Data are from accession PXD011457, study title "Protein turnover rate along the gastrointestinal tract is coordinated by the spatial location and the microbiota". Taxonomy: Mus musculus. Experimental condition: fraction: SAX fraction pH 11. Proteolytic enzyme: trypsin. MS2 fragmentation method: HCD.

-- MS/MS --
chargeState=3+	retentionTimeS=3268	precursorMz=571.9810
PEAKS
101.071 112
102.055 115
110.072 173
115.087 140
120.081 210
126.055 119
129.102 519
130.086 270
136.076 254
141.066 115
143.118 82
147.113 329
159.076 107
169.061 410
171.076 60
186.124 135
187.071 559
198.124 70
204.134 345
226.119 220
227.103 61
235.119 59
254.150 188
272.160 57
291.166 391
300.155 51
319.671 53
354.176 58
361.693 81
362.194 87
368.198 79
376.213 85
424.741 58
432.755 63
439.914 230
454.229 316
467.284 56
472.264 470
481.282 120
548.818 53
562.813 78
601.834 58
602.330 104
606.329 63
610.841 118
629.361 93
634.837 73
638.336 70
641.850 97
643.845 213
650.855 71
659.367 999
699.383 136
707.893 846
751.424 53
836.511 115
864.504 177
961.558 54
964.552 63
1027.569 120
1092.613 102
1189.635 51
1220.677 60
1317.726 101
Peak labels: 101.071: immonium Q; 102.055: a1; 129.102: y1-H2O; 130.086: y1-NH3; 136.076: immonium Y; 147.113: y1; 159.076: a2; 169.061: b2-H2O; 186.124: y2-H2O; 187.071: b2; 198.124: internal-PQ-CO; 204.134: y2; 226.119: internal-PQ; 272.160: a3; 291.166: y3; 300.155: b3; 354.176: internal-PQQ; 454.229: y4; 472.264: y12^3+; 601.834: y10-H2O^2+; 602.330: y10-NH3^2+; 610.841: y10^2+; 638.336: internal-PQQQR; 650.855: y11-NH3^2+; 659.367: y11^2+; 699.383: y12-NH3^2+; 707.893: y12^2+; 751.424: internal-PQQQRL; 964.552: y8; 1092.613: y9; 1220.677: y10; 1317.726: y11
Top hit: EGIPPQQQRLIYSGK
Confidence in the match: 0.99
Elemental formula: C76H124N22O23 | Error: +0.1 ppm | Explained intensity: 70% | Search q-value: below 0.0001 | Source protein: Ubiquitin-like protein NEDD8 (Nedd8, P29595) | Protein positions: 34-48 | Taxon: Mus musculus | Neutral mass: 1712.921 Da | Stretches of unproven order: E1-G2, Q8-I11